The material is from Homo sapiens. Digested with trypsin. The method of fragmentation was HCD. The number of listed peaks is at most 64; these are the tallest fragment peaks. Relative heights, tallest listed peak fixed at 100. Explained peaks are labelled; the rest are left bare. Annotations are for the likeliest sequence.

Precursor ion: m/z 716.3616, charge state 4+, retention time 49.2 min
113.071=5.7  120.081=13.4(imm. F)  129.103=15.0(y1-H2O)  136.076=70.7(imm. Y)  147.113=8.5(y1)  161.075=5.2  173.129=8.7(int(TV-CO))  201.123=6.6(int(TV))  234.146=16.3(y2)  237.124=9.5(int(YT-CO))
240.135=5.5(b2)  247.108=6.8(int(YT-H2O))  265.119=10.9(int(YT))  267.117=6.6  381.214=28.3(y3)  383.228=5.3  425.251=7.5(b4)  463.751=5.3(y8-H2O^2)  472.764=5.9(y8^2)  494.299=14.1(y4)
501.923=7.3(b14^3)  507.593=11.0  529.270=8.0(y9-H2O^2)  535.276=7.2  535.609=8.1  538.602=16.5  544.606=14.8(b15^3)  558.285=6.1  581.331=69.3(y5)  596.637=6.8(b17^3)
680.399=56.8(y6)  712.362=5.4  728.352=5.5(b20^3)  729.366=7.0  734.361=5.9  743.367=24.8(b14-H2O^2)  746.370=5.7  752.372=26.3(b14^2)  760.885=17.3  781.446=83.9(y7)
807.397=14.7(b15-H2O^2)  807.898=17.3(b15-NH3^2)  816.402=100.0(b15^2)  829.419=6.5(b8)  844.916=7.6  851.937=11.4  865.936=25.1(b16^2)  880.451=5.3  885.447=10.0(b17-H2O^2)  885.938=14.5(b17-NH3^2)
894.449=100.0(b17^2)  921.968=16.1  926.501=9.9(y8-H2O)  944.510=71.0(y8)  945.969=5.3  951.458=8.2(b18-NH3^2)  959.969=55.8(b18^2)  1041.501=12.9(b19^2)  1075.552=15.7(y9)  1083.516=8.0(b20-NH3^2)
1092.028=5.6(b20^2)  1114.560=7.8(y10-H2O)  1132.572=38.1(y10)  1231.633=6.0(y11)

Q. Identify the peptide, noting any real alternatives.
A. [Gln->pyro-Glu]-QKGKEGAFMVRNSSQVGMYTVSLFSK
Confidence: 0.99

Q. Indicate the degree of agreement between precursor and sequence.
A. The m/z calculates to 716.3624, so the error is -1.1 ppm.